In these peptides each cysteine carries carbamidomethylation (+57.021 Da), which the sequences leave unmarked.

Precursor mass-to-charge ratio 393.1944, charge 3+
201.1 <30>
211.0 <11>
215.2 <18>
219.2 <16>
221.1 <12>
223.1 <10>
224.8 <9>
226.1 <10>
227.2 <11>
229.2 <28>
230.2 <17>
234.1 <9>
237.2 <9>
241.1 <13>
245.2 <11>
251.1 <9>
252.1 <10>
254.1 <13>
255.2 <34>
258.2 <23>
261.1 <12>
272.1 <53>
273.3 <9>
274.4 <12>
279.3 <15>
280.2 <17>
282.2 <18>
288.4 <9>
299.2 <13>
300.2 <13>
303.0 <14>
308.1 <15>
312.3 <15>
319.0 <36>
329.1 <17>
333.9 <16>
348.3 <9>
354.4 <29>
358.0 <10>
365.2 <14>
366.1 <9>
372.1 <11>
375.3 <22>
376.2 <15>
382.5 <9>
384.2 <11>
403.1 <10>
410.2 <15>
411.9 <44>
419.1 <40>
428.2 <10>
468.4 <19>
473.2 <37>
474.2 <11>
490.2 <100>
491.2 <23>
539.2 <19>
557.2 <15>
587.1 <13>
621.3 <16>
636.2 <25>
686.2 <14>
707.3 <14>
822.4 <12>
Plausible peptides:
1. EVAQEMAFPR, probability 0.99
PTMs: none
Elemental formula: C51H80N14O16S
Precursor error: +1.4 ppm
Intensity explained: 35%
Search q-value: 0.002
Taxon: Bacillus subtilis
Order taken from the database: E1-V2, A3-Q4, P9-R10
Fragment assignments: 201.1 a2, 211.0 b2-H2O, 229.2 b2, 272.1 y2, 279.3 b5++, 410.2 b4-H2O, 419.1 y3, 428.2 b4, 473.2 y4-NH3, 474.2 y4-NH3 13C, 490.2 y4, 491.2 y4 13C, 557.2 b5, 621.3 y5

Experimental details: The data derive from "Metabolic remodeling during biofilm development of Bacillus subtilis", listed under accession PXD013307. Sample organism: Bacillus subtilis subsp. subtilis NCIB 3610 = ATCC 6051 = DSM 10. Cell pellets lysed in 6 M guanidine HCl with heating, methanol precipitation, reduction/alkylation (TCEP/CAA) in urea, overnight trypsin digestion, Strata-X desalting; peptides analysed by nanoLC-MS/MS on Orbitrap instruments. Sample details: strain: NCIB 3610; material: pellicle biofilm cells; time: 32 h. The peptides result from digestion with trypsin. Fragmentation by HCD. Low-resolution MS/MS; allow 0.5 m/z on fragment masses.